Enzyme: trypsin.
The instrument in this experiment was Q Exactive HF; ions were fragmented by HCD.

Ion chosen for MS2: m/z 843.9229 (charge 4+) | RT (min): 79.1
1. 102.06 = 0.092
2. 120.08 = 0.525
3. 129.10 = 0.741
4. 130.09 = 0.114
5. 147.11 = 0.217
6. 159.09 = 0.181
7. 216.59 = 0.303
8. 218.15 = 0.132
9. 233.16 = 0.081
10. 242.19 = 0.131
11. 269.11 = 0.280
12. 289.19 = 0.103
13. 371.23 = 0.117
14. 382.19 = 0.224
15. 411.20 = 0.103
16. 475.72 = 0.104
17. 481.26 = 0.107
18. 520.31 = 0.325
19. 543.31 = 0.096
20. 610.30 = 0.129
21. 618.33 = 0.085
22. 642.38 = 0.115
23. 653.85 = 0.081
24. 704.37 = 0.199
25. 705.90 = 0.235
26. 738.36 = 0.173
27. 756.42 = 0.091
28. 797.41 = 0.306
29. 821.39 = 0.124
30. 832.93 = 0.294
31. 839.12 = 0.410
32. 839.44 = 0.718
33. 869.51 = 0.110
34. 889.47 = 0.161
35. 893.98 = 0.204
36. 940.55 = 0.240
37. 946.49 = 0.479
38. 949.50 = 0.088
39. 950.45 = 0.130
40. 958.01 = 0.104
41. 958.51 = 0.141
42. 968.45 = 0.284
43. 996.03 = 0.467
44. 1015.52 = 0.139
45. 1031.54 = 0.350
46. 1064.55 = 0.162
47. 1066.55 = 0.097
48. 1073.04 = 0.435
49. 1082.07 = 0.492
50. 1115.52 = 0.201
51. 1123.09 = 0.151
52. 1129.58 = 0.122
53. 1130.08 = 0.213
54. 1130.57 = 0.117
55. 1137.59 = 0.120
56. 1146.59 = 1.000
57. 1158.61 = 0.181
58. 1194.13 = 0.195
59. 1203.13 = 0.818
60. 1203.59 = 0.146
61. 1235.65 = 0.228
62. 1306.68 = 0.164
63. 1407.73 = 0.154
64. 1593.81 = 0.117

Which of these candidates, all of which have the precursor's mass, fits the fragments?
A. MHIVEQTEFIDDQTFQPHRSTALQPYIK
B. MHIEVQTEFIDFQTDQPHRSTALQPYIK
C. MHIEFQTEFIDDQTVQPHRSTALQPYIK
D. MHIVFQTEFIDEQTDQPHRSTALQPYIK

A, that is, MHIVEQTEFIDDQTFQPHRSTALQPYIK.

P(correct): 99%
Peaks accounted for: 129.10 y1-H2O+, 120.08 immonium F, 1073.04 y18++, 520.31 y4+, 968.45 b8+, 269.11 b2+, 705.90 y12++, 382.19 b3+, 147.11 y1+, 1130.08 y19++ isotope, 893.98 y15++, 1115.52 b9+, 738.36 b6+, 958.51 y16++ isotope, 1015.52 y17++, 242.19 y2-H2O+, 610.30 b5+, 1129.58 y19++, 130.09 y1-NH3+, 481.26 b4+, 475.72 b8-H2O++, 958.01 y16++, 411.20 b7-H2O++, 102.06 immonium E, 949.50 y16-NH3++